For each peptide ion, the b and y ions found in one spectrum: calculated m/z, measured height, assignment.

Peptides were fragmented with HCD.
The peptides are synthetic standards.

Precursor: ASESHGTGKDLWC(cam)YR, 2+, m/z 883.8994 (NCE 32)
159.076 89 b2+
175.119 501 y1+
338.182 128 y2+
498.213 199 y3+
512.210 206 b5+
569.231 138 b6+
628.298 86 y10++
684.292 226 y4+
696.828 361 y11++
740.344 210 y12++
797.376 579 y5+
848.381 132 y14++
912.403 226 y6+
970.422 98 b10+
1040.498 124 y7+
1097.520 285 y8+
1198.567 298 y9+
1255.589 999 y10+
1392.648 88 y11+

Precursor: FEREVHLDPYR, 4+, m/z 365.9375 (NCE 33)
175.119 810 y1+
218.121 98 y3++
338.182 265 y2+
342.838 15 b8+++
395.544 17 y9+++
399.698 81 b6++
400.706 33 y6++
433.219 38 b3+
435.235 999 y3+
438.558 45 y10+++
450.240 21 y7++
513.754 47 b8++
514.762 17 y8++
550.262 103 y4+
562.262 81 b4+
661.330 120 b5+
663.346 82 y5+
798.389 36 b6+

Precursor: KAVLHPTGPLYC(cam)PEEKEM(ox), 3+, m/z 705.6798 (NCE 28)
166.053 70 y1+
200.139 13 b2+
295.096 21 y2+
299.208 18 b3+
374.229 12 b7++
389.668 361 y6++
402.740 57 b8++
412.292 43 b4+
423.191 89 y3+
451.266 109 b9++
469.683 202 y7++
507.808 329 b10++
549.351 307 b5+
551.215 24 y8++
552.233 103 y4+
589.340 270 b11++
656.283 21 y10++
669.355 252 b12++
681.276 79 y5+
684.794 22 y11++
747.451 24 b7+
778.329 999 y6+
783.844 104 y13++
804.473 58 b8+
846.924 10 b15++
852.374 21 y14++
938.359 194 y7+
958.450 20 y16++
975.493 13 b17++
993.969 32 y17++
1014.609 172 b10+
1101.423 62 y8+
1177.673 134 b11+
1337.703 28 b12+

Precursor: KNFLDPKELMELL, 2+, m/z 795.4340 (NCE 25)
132.102 28 y1+
243.145 45 b2+
245.186 129 y2+
374.229 42 y3+
390.214 56 b3+
503.298 162 b4+
505.269 41 y4+
543.303 11 b9++
608.823 47 b10++
618.325 808 b5+
673.345 409 b11++
715.377 14 b6+
729.887 999 b12++
731.387 21 y12++
747.396 17 y6+
972.543 482 y8+
1085.599 63 b9+
1087.570 66 y9+
1200.654 35 y10+
1216.639 65 b10+
1345.682 60 b11+
1347.723 107 y11+
1461.766 25 y12+

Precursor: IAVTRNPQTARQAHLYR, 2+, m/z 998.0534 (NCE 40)
175.119 898 y1+
185.128 999 b2+
284.197 337 b3+
338.182 246 y2+
385.245 181 b4+
451.266 184 y3+
541.346 630 b5+
588.325 226 y4+
604.847 102 b11++
655.389 603 b6+
659.362 317 y5+
670.863 187 y11++
727.884 156 y12++
772.924 275 b14++
787.421 281 y6+
880.500 182 b8+
910.998 121 b16++
981.548 400 b9+
1052.585 187 b10+
1340.718 252 y11+

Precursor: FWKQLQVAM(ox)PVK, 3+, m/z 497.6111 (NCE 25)
147.113 80 y1+
281.157 30 y5++
295.658 6 b4++
330.691 34 y6++
334.155 195 b2+
343.234 198 y3+
352.200 60 b5++
394.720 22 y7++
416.229 182 b6++
451.262 7 y8++
462.250 26 b3+
465.763 66 b7++
490.269 81 y4+
501.282 29 b8++
515.292 21 y9++
561.307 483 y5+
574.800 26 b9++
579.339 999 y10++
590.309 111 b4+
660.375 548 y6+
672.379 633 y11++
703.393 79 b5+
788.433 123 y7+
831.451 102 b6+
901.518 59 y8+
930.520 15 b7+
1029.576 84 y9+

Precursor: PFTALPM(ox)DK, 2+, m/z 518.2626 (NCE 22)
147.113 27 y1+
245.128 500 b2+
262.140 7 y2+
346.176 172 b3+
396.202 8 y7++
417.213 109 b4+
469.736 48 y8++
506.228 406 y4+
530.297 157 b5+
619.312 133 y5+
690.349 236 y6+
791.397 999 y7+
889.412 33 b8+
938.465 243 y8+

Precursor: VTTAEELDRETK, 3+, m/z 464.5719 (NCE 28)
147.113 65 y1+
201.123 168 b2+
248.160 92 y2+
267.156 9 y4++
445.733 37 y7++
510.254 116 y8++
533.304 46 y4+
545.772 225 y9++
596.296 999 y10++
646.820 650 y11++
648.331 43 y5+
761.415 41 y6+
890.458 46 y7+
1019.500 48 y8+
1090.537 20 y9+

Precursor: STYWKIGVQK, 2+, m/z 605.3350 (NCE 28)
147.113 308 y1+
189.087 276 b2+
275.171 141 y2+
352.150 209 b3+
374.240 36 y3+
429.763 178 y7++
431.261 348 y4+
511.295 993 y8++
538.230 137 b4+
544.345 510 y5+
561.819 261 y9++
672.440 806 y6+
779.409 188 b6+
836.430 84 b7+
858.520 999 y7+
935.499 183 b8+
1021.583 591 y8+
1063.557 145 b9+
1122.631 35 y9+

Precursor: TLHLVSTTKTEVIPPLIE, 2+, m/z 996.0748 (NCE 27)
148.060 5 y1+
261.145 18 y2+
352.198 67 b3+
465.282 73 b4+
471.281 41 y4+
564.350 80 b5+
568.334 999 y5+
606.335 5 b11++
651.382 22 b6+
655.869 17 b12++
681.418 29 y6+
712.411 19 b13++
752.430 13 b7+
760.938 47 b14++
809.464 62 b15++
853.478 15 b8+
866.006 113 b16++
889.009 19 y16++
922.548 78 b17++
981.573 13 b9+
1082.620 6 b10+
1138.672 6 y10+
1211.663 16 b11+
1239.719 6 y11+
1310.731 58 b12+
1340.767 11 y12+
1423.816 436 b13+
1427.799 28 y13+
1520.868 7 b14+
1526.868 17 y14+
1639.952 7 y15+
1731.005 5 b16+